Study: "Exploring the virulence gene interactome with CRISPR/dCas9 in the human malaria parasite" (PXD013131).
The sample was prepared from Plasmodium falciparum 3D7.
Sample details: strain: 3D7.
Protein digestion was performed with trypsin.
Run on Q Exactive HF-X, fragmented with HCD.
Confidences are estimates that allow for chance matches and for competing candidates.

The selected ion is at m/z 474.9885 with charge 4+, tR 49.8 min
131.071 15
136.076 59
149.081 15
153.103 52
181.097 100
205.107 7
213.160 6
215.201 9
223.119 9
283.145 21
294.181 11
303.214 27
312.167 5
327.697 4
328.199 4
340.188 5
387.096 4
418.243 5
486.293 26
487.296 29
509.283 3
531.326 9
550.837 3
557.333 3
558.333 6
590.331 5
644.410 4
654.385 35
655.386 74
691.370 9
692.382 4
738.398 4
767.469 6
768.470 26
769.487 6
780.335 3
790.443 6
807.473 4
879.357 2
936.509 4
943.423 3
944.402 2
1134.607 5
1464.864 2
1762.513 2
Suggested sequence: FYPSMHPTEYIIDKR, 99%
Modifications: none
Chemical formula: C88H129N21O24S
Precursor mass error: +0.5 ppm
Bonds covered: 7 of 14
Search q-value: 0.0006
From protein: Apoptosis-inducing factor, putative (PF3D7_0720400, Q8IBP8)
Protein's organism: Plasmodium falciparum
Neutral mass: 1895.925 Da
Matched peaks: 136.076 is Y immonium; 303.214 is y2; 283.145 is a2; 531.326 is y4; 790.443 is y6-17; 1134.607 is y9; 418.243 is y3; 644.410 is y5; 807.473 is y6; 936.509 is y7; 943.423 is b8-18